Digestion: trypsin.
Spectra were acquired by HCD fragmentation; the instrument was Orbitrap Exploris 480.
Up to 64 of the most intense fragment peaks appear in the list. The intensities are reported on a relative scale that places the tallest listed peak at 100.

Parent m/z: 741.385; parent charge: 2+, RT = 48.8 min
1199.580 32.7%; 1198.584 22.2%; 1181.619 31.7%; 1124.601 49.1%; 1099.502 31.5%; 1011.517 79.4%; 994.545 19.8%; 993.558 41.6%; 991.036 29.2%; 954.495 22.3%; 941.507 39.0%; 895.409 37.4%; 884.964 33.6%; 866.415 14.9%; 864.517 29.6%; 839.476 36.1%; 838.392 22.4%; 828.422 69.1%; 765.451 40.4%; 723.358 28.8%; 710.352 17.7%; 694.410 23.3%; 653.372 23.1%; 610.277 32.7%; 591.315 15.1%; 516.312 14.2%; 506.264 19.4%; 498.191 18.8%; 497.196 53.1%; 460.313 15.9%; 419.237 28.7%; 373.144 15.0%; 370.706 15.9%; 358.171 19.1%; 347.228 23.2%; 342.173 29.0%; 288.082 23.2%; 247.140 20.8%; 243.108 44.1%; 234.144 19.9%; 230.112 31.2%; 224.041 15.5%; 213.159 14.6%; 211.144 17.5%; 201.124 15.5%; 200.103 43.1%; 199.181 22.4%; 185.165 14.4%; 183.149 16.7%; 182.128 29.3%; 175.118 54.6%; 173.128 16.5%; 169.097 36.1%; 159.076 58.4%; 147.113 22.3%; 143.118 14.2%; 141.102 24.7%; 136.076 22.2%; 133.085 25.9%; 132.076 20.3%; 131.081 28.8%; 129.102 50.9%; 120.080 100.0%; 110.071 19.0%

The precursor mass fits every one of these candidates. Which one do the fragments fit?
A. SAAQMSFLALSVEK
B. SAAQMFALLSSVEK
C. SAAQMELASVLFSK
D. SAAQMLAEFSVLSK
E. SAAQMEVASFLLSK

E, which is SAAQMEVASFLLSK.

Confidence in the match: high, 99%
Annotation:
- 120.080: immonium F
- 129.102: y1-H2O
- 131.081: a2
- 147.113: y1
- 159.076: b2
- 230.112: b3
- 234.144: y2
- 347.228: y3
- 358.171: b4
- 460.313: y4
- 694.410: y6
- 765.451: y7
- 864.517: y8
- 993.558: y9
- 1124.601: y10